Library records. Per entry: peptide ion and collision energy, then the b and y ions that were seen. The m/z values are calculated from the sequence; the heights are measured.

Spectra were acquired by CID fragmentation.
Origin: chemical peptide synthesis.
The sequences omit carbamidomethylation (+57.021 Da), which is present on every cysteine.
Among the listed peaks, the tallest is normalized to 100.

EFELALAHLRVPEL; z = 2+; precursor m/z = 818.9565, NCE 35
277.118	3	b2
358.197	43	y3
406.161	6	b3
432.259	4	y7 2+
456.235	1	b8 2+
457.266	16	y4
467.777	1	y8 2+
519.245	3	b4
524.319	3	y9 2+
559.838	7	y10 2+
590.282	12	b5
590.827	25	b10 2+
613.367	62	y5
616.380	25	y11 2+
640.362	20	b11 2+
680.901	10	y12 2+
688.888	9	b12 2+
703.366	12	b6
726.451	56	y6
753.409	57	b13 2+
754.435	8	y13 2+
774.403	13	b7
863.510	94	y7
911.462	29	b8
934.547	90	y8
1024.546	36	b9
1047.631	56	y9
1118.668	33	y10
1180.647	31	b10
1231.752	8	y11
1279.716	100	b11
1360.795	3	y12

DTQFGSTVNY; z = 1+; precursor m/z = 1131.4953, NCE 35
345.140	4	b3
492.209	9	b4
496.240	4	y4
549.230	14	b5
583.272	5	y5
636.262	12	b6
640.294	14	y6
737.310	20	b7
787.362	39	y7
836.378	100	b8
915.421	29	y8
950.421	64	b9
1016.468	4	y9

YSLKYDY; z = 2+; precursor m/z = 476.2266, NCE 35
182.081	31	y1
251.103	38	b2
297.108	6	y2
351.179	2	y5 2+
364.187	1	b3
385.690	12	b6 2+
394.695	2	y6 2+
460.171	7	y3
492.282	3	b4
588.266	19	y4
655.345	7	b5
701.350	100	y5
770.372	58	b6
788.383	29	y6

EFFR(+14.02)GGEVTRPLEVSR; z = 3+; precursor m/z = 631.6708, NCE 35
262.151	6	y2
277.118	3	b2
302.177	6	y5 2+
350.703	9	y6 2+
361.219	30	y3
419.198	1	b7 2+
424.187	1	b3
428.754	5	y7 2+
468.732	3	b8 2+
479.277	8	y8 2+
490.262	13	y4
519.256	3	b9 2+
528.812	97	y9 2+
593.333	4	y10 2+
594.303	9	b4
597.307	69	b10 2+
603.346	13	y5
621.844	16	y11 2+
645.833	4	b11 2+
650.354	61	y12 2+
651.325	45	b5
700.399	100	y6
702.375	17	b12 2+
708.346	8	b6
735.413	3	y13 2+
766.896	52	b13 2+
808.947	5	y14 2+
816.431	34	b14 2+
837.389	55	b7
856.500	1	y7
859.947	56	b15 2+
882.481	3	y15 2+
936.457	9	b8
1037.505	5	b9

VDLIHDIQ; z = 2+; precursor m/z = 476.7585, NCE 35
147.076	26	y1
215.103	23	b2
260.160	7	y2
328.187	14	b3
347.182	3	b6 2+
369.711	18	y6 2+
375.187	5	y3
403.724	6	b7 2+
427.224	1	y7 2+
441.271	10	b4
512.246	21	y4
578.330	6	b5
625.330	23	y5
693.357	12	b6
738.414	52	y6
806.441	100	b7
853.441	13	y7

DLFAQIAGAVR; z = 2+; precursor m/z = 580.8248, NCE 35
175.119	10	y1
229.118	13	b2
274.187	22	y2
345.224	16	y3
357.716	3	y7 2+
376.187	33	b3
393.235	2	y8 2+
402.246	100	y4
447.224	32	b4
466.769	62	y9 2+
473.283	79	y5
523.311	2	y10 2+
586.367	40	y6
688.366	55	b6
714.426	50	y7
759.404	74	b7
785.463	55	y8
816.425	13	b8
887.462	27	b9
932.531	29	y9
986.531	46	b10

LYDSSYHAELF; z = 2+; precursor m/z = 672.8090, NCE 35
277.155	13	b2
279.170	29	y2
392.182	12	b3
469.206	1	b8 2+
479.214	6	b4
533.727	13	b9 2+
534.735	6	y9 2+
566.246	4	b5
590.269	100	b10 2+
616.309	15	y5
729.309	2	b6
779.372	11	y6
866.404	21	y7
937.405	6	b8
953.436	22	y8
1066.448	85	b9
1068.463	71	y9
1179.532	64	b10
1231.527	4	y10

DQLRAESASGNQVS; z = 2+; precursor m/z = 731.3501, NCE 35
357.177	1	b3
504.241	2	y5
513.278	4	b4
565.265	1	b11 2+
584.315	2	b5
591.273	11	y6
609.807	2	y12 2+
629.295	34	b12 2+
662.310	7	y7
673.837	2	y13 2+
678.829	100	b13 2+
713.358	17	b6
749.342	6	y8
800.390	5	b7
871.427	19	b8
878.385	1	y9
949.422	3	y10
958.459	8	b9
1015.480	2	b10
1105.523	2	y11
1129.523	3	b11
1257.582	3	b12